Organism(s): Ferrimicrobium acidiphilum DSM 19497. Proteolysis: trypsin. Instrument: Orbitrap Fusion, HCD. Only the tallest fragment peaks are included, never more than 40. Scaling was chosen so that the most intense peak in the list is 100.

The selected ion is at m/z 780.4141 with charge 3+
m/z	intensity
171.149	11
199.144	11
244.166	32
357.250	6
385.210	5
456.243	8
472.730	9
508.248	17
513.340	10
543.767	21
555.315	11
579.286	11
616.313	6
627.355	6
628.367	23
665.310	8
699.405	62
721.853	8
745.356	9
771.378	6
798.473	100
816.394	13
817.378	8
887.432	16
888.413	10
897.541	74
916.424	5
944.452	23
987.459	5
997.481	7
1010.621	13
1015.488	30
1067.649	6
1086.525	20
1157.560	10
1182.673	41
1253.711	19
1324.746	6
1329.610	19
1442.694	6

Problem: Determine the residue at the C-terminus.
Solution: Lysine (K).

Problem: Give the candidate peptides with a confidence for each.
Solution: VVGSMAAEAAGAAAN(+0.98)GLVVAN(+0.98)GVIPK
ID confidence: very high

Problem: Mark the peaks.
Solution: 798.473 [y8], 897.541 [y9], 699.405 [y7], 1182.673 [y12], 244.166 [y2], 1015.488 [b12], 944.452 [b11], 628.367 [y6], 1086.525 [b13], 1329.610 [b16], 1253.711 [y13], 887.432 [b10], 1010.621 [y10], 816.394 [b9], 171.149 [a2], 199.144 [b2], 513.340 [y5], 1157.560 [b14], 745.356 [b8], 997.481 [b12-H2O], 357.250 [y3], 627.355 [y13++], 1067.649 [y11], 1442.694 [b17], 1324.746 [y14], 616.313 [b7], 385.210 [internal N(+0.98)GLV]

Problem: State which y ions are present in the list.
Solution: y2, y3, y5, y6, y7, y8, y9, y10, y11, y12, y13 and y14.

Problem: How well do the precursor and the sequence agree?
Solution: Calc. m/z 780.4140, error +0.1 ppm.

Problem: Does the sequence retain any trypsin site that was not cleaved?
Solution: No.

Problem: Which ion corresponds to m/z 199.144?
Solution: m/z 199.144 is b2: the first 2 residues (VV), charge 1+.